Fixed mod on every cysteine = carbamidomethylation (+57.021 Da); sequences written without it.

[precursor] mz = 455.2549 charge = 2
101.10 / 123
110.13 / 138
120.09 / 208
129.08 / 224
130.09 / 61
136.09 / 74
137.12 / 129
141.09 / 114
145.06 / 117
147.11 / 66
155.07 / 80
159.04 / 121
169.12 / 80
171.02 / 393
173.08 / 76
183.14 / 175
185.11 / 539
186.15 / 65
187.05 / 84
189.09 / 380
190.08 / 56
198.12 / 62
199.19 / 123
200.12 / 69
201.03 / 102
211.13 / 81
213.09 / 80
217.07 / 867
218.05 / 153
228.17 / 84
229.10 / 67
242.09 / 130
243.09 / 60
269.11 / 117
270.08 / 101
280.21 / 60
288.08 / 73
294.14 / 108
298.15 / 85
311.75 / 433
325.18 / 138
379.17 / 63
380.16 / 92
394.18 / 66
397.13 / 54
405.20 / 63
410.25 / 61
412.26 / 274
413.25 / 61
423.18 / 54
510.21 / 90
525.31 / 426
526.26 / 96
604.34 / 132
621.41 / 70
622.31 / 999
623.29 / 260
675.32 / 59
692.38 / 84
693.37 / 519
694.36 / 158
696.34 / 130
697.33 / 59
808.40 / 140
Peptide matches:
1) TDAPLNIR[+10.0083] (confidence 99%)
PTMs: a heavy SILAC label on R8 | Calculated monoisotopic mass: 908.4955 Da | Matched intensity: 53% | Bond coverage: 7 of 7 | Neutral mass: 908.495 Da | Stretches of unproven order: none
Explained peaks: y_1 185.11, a_2 189.09, b_2 217.07, y_2-H2O 280.21, b_3 288.08, y_2 298.15, y_5++ 311.75, y_3-H2O 394.18, y_3 412.26, y_3 M+1 413.25, y_4 525.31, y_4 M+1 526.26, y_5 622.31, y_5 M+1 623.29, y_6 693.37, y_6 M+1 694.36, y_7 808.40

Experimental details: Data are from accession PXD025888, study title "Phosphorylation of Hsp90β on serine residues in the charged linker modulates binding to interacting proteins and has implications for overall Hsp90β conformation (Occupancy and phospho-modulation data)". The material is from Homo sapiens. The measurements were made on Orbitrap Fusion. MS2 resolution: low (0.5 m/z tolerance).